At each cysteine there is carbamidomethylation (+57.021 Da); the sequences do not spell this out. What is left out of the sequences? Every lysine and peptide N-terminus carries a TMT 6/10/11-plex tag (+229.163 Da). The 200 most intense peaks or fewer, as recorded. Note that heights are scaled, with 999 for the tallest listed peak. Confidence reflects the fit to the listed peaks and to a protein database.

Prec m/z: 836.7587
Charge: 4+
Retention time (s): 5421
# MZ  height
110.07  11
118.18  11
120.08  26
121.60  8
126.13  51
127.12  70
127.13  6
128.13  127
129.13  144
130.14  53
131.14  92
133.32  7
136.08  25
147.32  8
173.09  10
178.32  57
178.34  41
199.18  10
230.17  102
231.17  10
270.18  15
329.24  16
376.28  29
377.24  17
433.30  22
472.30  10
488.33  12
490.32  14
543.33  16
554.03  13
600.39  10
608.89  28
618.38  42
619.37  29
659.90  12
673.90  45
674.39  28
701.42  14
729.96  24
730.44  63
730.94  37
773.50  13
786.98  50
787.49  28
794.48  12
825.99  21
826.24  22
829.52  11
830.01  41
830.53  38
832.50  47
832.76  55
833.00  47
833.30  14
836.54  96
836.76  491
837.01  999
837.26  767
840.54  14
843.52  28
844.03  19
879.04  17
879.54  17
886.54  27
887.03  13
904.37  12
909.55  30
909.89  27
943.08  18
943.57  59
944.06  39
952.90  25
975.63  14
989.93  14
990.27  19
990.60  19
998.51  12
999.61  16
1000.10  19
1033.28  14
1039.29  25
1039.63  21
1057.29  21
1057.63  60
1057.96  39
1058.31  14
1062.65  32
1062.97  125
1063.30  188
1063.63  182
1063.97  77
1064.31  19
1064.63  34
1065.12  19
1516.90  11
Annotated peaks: 376.28 [y1]; 433.30 [y2]; 618.38 [y4]; 975.63 [y5]; 488.33 [y5++]; 608.89 [y7++]; 729.96 [y9++]; 794.48 [y10++]; 830.01 [y11++]; 886.54 [y12++]; 943.08 [y13++]; 999.61 [y14++]; 989.93 [y20+++]; 377.24 [b1]; 490.32 [b2]; 673.90 [b7++]; 730.44 [b8++]; 786.98 [b9++]; 843.52 [b10++]; 879.04 [b11++]; 943.57 [b12++]; 909.55 [b17+++]; 600.39 [y7-NH3++]; 832.50 [precursor-NH3++++]; 836.76 [precursor++++]; 120.08 [F immonium]; 230.17 [cleaved tag]; 126.13 [reporter]; 127.12 [reporter]; 127.13 [reporter]; 128.13 [reporter]; 129.13 [reporter]; 130.14 [reporter]; 131.14 [reporter]; 231.17 [cleaved tag 13C]; 619.37 [y4 13C]; 730.94 [b8++ 13C]; 832.76 [precursor-NH3++++ 13C]; 837.01 [precursor++++ 13C]; 837.26 [precursor++++ 13C2]; 909.89 [b17+++ 13C]; 990.27 [y20+++ 13C]; 990.60 [y20+++ 13C2]; 1000.10 [y14++ 13C]
Assignment: FLEQQNKILLAELEQLKGQGK (prob. 99%)
Mods: only the fixed ones
Formula: C141[13C]16H263N33[15N]4O41
Theoretical neutral mass: 3343.0050 Da
Precursor error: +0.2 ppm
Intensity explained: 70%
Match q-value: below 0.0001
From protein: Vimentin (VIM, P08670)
Species: Homo sapiens
Measured neutral mass: 3343.006 Da

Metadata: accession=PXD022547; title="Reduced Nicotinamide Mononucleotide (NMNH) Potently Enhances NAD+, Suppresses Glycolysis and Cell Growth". Biological source: Homo sapiens. The sample: material: cultured cells. The proteins were cleaved with trypsin. MS/MS on Orbitrap Fusion Lumos, fragmentation by HCD.